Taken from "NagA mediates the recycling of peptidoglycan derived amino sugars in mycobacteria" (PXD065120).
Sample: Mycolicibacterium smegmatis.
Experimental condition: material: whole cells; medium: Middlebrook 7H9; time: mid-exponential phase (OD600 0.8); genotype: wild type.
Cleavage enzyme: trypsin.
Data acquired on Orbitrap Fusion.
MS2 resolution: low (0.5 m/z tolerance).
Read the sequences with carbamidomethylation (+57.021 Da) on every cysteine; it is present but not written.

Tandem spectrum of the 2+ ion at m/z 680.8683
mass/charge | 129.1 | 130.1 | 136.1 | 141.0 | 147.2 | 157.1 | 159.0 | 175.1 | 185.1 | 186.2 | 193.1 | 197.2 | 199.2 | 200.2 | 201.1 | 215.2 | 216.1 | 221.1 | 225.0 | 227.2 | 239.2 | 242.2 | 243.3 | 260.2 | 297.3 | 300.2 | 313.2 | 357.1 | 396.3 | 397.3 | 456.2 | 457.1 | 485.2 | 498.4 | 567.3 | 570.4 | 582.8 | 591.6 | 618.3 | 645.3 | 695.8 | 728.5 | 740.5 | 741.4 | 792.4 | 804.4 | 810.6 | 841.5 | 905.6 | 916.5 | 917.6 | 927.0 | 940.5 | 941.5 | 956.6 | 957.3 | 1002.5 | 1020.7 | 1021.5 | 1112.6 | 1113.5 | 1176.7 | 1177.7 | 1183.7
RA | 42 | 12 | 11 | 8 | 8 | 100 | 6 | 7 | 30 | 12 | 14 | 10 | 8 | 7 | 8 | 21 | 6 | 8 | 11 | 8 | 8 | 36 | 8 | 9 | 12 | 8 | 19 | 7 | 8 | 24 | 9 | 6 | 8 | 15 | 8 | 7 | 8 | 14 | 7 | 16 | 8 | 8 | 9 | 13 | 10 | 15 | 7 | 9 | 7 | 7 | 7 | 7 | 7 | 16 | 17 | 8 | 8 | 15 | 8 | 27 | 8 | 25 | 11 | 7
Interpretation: AIGVDLM(+15.99)FTHIK, 0.99
Modifications: oxidation on M7; Formula: C62H101N15O17S; Precursor error: -0.0 ppm; Intensity explained: 47%; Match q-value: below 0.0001; Source protein: Arginine--tRNA ligase (argS, Q9X5M0); Organism: Mycolicibacterium smegmatis
Peak annotations: a2 = 157.1 | y1-H2O = 129.1 | b3 = 242.2 | b2 = 185.1 | y10 = 1176.7 | y3 = 397.3 | a4 = 313.2 | y5 = 645.3 | y4 = 498.4 | y8 = 1020.7 | y10 13C = 1177.7 | y6 = 792.4 | y2 = 260.2 | b5 = 456.2 | y8-H2O = 1002.5 | y8 13C = 1021.5 | y1 = 147.2 | y7 = 905.6